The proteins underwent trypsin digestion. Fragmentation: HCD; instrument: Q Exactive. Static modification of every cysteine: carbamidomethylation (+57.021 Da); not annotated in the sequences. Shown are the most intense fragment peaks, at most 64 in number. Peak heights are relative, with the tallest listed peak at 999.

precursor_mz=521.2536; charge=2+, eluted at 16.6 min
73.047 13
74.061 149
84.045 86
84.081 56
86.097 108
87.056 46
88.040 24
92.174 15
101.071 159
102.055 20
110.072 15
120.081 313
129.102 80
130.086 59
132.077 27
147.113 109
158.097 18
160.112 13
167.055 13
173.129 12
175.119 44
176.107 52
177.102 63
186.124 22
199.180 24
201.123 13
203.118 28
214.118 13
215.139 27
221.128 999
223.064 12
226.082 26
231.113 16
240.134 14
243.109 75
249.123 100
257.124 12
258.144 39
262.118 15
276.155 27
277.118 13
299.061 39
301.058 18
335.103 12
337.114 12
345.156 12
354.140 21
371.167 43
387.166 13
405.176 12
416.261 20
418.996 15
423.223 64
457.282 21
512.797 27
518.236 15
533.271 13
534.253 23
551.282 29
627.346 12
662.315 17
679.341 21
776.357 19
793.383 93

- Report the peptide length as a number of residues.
  Residues: 8.

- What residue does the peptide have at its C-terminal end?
  Lysine (K).

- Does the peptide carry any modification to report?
  No.

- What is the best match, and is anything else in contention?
  TFNQQFEK
Certainty: 0.99

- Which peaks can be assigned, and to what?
  221.128 (a2); 120.081 (immonium F); 101.071 (immonium Q); 74.061 (a1); 147.113 (y1); 249.123 (b2); 793.383 (y6); 84.045 (immonium E-H2O); 129.102 (y1-H2O); 243.109 (internal-NQ); 423.223 (y3); 130.086 (y1-NH3); 84.081 (immonium K-NH3); 87.056 (immonium N); 371.167 (internal-NQQ); 258.144 (y2-H2O); 551.282 (y4); 276.155 (y2); 534.253 (y4-NH3); 679.341 (y5); 102.055 (immonium E); 776.357 (y6-NH3); 662.315 (y5-NH3); 231.113 (b2-H2O); 518.236 (internal-FNQQ); 262.118 (internal-FN); 277.118 (internal-FE); 387.166 (internal-QFE-H2O); 533.271 (y4-H2O); 257.124 (internal-QQ); 345.156 (b3-H2O); 405.176 (internal-QFE)

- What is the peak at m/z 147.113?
  m/z 147.113 is y1: the last residue (K), charge 1+.

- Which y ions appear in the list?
  y1, y2, y3, y4, y5 and y6.